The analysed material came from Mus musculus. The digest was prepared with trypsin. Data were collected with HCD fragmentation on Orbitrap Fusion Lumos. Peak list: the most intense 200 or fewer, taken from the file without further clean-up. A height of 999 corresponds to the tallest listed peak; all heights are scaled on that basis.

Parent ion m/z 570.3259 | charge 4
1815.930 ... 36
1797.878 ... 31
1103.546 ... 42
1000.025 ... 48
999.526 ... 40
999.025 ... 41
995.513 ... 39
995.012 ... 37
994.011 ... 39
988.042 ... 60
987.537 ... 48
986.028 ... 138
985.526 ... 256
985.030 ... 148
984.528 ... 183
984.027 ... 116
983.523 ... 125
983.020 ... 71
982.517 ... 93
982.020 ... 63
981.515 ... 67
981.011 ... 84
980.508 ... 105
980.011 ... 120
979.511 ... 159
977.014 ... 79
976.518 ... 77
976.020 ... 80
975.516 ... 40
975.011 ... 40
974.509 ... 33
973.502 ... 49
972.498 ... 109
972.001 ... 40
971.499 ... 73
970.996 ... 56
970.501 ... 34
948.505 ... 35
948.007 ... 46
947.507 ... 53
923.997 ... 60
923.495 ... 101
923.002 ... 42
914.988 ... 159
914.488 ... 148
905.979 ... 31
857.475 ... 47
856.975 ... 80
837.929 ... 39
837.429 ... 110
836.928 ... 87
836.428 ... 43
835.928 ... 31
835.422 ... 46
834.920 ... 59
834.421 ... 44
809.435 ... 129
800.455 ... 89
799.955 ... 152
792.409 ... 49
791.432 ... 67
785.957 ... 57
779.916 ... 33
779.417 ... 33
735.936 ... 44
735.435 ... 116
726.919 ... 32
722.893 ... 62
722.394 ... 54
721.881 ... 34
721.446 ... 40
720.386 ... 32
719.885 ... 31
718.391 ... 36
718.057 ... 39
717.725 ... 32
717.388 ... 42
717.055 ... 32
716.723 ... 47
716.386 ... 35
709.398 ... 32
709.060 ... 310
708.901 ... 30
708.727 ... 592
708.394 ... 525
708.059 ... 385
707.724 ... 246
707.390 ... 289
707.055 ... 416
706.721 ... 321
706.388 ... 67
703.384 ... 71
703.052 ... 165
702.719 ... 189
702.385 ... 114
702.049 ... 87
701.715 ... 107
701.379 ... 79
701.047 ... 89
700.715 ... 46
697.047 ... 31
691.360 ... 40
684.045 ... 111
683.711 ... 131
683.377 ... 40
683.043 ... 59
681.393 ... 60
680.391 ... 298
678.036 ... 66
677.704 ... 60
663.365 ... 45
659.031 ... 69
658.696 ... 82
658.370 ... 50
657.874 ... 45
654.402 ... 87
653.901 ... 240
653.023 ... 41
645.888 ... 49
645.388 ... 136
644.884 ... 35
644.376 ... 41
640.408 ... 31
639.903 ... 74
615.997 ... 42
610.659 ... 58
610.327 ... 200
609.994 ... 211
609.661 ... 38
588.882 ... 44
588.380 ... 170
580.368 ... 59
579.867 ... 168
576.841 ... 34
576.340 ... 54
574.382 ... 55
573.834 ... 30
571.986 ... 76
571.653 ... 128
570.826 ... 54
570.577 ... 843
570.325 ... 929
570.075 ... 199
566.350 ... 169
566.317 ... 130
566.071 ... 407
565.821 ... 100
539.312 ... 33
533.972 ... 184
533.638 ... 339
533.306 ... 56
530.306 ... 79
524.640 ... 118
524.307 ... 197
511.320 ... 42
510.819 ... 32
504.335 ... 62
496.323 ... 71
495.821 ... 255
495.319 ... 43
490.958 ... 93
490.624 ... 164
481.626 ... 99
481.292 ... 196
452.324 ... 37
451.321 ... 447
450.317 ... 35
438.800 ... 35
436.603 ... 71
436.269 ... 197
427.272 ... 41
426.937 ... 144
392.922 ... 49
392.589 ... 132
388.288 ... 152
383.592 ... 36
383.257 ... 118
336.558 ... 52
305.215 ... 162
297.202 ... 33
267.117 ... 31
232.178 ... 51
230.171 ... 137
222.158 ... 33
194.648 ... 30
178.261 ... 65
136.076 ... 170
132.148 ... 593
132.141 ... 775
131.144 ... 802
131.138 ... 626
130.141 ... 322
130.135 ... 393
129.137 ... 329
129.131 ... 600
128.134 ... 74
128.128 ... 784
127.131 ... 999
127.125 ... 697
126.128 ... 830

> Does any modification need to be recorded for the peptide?
Yes, list a TMTpro tag on the N-terminus, a TMTpro tag on K2 and a TMTpro tag on K11.

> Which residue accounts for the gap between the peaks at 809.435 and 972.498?
Between the peaks lies a gap of 163.063, matching tyrosine (Y), for which the residue mass is 163.063.

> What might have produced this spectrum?
#1 [TMTpro]-RK[TMTpro]NPAMYENDK[TMTpro] (0.99)

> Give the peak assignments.
y1: 451.321
y2: 566.350
y3: 680.391
y4: 809.435
y5: 972.498
y6: 1103.546
b3++: 504.335
b3+++: 336.558
b5++: 588.380
b5+++: 392.589
b6++: 653.901
b6+++: 436.269
b7++: 735.435
b7+++: 490.624
b8++: 799.955
b8+++: 533.638
b9++: 856.975
b10++: 914.488
b10+++: 609.994
y3-NH3: 663.365
y4-NH3: 792.409
b2-NH3++: 438.800
b3-NH3++: 495.821
b5-NH3++: 579.867
b6-NH3++: 645.388
b7-NH3++: 726.919
b10-NH3++: 905.979
prec-H2O++++: 565.821
prec-NH3++++: 566.071
prec++++: 570.325
imm Y: 136.076
cleaved tag: 305.215
reporter: 126.128
reporter: 127.125
reporter: 127.131
reporter: 128.128
reporter: 128.134
reporter: 129.131
reporter: 129.137
reporter: 130.135
reporter: 130.141
reporter: 131.138
reporter: 131.144
reporter: 132.141
reporter: 132.148
b5+++ M+1: 392.922
b6+++ M+1: 436.603
y1 M+1: 452.324
b7+++ M+1: 490.958
b3-NH3++ M+1: 496.323
b8+++ M+1: 533.972
prec-NH3++++ M+1: 566.317
prec++++ M+1: 570.577
prec++++ M+2: 570.826
b5-NH3++ M+1: 580.368
b5++ M+1: 588.882
b10+++ M+1: 610.327
b10+++ M+2: 610.659
b6-NH3++ M+1: 645.888
b6++ M+1: 654.402
y3 M+1: 681.393
b7++ M+1: 735.936
b8++ M+1: 800.455
b9++ M+1: 857.475
b10++ M+1: 914.988
y5 M+1: 973.502
y5 M+2: 974.509
y5 M+3: 975.516

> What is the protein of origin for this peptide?
Cytochrome b-c1 complex subunit 8 (Uqcrq, Q9CQ69), residues 72 to 82.

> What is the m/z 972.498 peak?
At m/z 972.498: y5, corresponding to the last 5 residues (YENDK), charge 1+.

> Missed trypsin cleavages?
2, namely after R1 and K2.

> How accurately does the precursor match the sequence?
Calculation gives m/z 570.3253, hence an error of +1.0 ppm.